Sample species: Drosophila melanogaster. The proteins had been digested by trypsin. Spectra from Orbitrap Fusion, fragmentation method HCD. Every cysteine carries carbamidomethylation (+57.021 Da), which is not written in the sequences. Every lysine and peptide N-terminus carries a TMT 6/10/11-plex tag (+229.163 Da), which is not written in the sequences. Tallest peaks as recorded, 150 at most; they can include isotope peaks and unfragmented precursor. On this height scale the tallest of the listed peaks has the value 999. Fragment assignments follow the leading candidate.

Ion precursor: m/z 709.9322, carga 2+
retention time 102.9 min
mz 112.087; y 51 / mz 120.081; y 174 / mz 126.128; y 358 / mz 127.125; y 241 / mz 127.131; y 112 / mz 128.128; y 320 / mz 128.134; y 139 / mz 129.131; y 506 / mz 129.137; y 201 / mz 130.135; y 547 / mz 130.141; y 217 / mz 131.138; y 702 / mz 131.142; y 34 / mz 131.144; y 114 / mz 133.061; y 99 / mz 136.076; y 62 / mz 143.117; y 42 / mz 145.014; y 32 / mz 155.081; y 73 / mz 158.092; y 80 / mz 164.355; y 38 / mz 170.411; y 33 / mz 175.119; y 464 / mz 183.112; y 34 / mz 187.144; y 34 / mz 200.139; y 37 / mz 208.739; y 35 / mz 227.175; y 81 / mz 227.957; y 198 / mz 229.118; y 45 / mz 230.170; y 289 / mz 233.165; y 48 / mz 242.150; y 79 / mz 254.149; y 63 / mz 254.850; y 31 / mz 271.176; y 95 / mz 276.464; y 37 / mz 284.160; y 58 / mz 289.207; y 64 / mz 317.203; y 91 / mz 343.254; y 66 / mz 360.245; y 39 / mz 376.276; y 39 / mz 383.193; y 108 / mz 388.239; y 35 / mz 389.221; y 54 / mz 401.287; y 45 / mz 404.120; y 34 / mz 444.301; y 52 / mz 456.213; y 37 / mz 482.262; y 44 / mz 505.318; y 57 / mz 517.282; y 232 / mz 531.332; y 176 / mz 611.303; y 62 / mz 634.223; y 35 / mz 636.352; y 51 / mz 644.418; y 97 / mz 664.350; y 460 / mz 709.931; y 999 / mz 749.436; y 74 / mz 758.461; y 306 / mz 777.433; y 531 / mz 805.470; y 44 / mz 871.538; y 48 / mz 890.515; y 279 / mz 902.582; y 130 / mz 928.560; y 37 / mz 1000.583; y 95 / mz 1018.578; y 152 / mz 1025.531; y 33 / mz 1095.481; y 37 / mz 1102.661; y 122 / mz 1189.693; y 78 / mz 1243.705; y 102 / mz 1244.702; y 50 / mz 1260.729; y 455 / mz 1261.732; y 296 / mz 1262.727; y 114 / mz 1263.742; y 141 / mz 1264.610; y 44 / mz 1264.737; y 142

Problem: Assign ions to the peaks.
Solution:
112.087: imm. R-NH3
120.081: imm. F
126.128: reporter
127.125: reporter
127.131: reporter
128.128: reporter
128.134: reporter
129.131: reporter
129.137: reporter
130.135: reporter
130.141: reporter
131.138: reporter
131.142: reporter
131.144: reporter
158.092: y(1)-NH3
175.119: y(1)
227.175: internal LL
230.170: tag ion
242.150: internal LQ
271.176: y(2)-NH3
289.207: a(1)
317.203: b(1)
360.245: a(2)
388.239: b(2)
401.287: y(3)
517.282: b(3)
636.352: a(4)
664.350: b(4)
709.931: parent²⁺
749.436: a(5)
777.433: b(5)
890.515: b(6)
902.582: y(7)
1018.578: b(7)
1102.661: y(9)

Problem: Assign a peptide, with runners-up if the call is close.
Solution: SAEFLLQLLR - 99%